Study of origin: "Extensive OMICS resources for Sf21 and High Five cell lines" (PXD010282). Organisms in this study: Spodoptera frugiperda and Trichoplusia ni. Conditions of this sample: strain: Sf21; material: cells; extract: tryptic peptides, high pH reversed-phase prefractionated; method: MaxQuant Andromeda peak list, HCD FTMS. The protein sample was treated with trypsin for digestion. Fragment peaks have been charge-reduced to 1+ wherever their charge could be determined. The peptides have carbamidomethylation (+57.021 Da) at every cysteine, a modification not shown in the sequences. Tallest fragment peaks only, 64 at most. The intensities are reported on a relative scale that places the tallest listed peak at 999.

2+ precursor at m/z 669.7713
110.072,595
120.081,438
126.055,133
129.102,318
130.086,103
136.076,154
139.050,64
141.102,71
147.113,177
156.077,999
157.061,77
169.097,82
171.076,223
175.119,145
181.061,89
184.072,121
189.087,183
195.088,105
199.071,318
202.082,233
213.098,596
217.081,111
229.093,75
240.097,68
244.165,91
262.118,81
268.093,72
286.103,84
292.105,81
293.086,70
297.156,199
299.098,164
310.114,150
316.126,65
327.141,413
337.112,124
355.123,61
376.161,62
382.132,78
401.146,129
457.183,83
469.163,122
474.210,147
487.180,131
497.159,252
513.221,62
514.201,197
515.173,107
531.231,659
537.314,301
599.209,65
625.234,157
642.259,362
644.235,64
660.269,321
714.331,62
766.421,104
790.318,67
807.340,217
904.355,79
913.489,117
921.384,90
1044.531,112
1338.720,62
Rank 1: ESSNNFEGFNGH (confidence 99%)
Modifications: none
Formula: C56H75N17O22
Mass error: +0.6 ppm
Explained intensity: 61%
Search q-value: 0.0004
Measured neutral mass: 1337.528 Da
Peptide ends: one end was not made by the enzyme
Stretches of unproven order: E1-S2, S3-N4
Assigned peaks:
110.072,595 (imm H)
120.081,438 (imm F)
126.055,133 (unknown)
129.102,318 (unknown)
130.086,103 (unknown)
136.076,154 (unknown)
139.050,64 (unknown)
141.102,71 (unknown)
147.113,177 (unknown)
156.077,999 (y1)
157.061,77 (unknown)
169.097,82 (unknown)
171.076,223 (unknown)
175.119,145 (unknown)
181.061,89 (unknown)
184.072,121 (int(SN-H2O))
189.087,183 (a2)
195.088,105 (y2-H2O)
199.071,318 (b2-H2O)
202.082,233 (int(SN))
213.098,596 (y2)
217.081,111 (b2)
229.093,75 (int(NN))
240.097,68 (unknown)
244.165,91 (unknown)
262.118,81 (int(NF))
268.093,72 (unknown)
286.103,84 (b3-H2O)
292.105,81 (unknown)
293.086,70 (unknown)
297.156,199 (unknown)
299.098,164 (unknown)
310.114,150 (y3-NH3)
316.126,65 (int(SNN))
327.141,413 (y3)
337.112,124 (unknown)
355.123,61 (unknown)
376.161,62 (int(NNF))
382.132,78 (unknown)
401.146,129 (unknown)
457.183,83 (y4-NH3)
469.163,122 (unknown)
474.210,147 (y4)
487.180,131 (unknown)
497.159,252 (unknown)
513.221,62 (unknown)
514.201,197 (y5-NH3)
515.173,107 (b5-NH3)
531.231,659 (y5)
537.314,301 (unknown)
599.209,65 (unknown)
625.234,157 (unknown)
642.259,362 (y6-H2O)
644.235,64 (unknown)
660.269,321 (y6)
714.331,62 (unknown)
766.421,104 (unknown)
790.318,67 (y7-NH3)
807.340,217 (y7)
904.355,79 (y8-NH3)
913.489,117 (unknown)
921.384,90 (y8)
1044.531,112 (unknown)
1338.720,62 (unknown)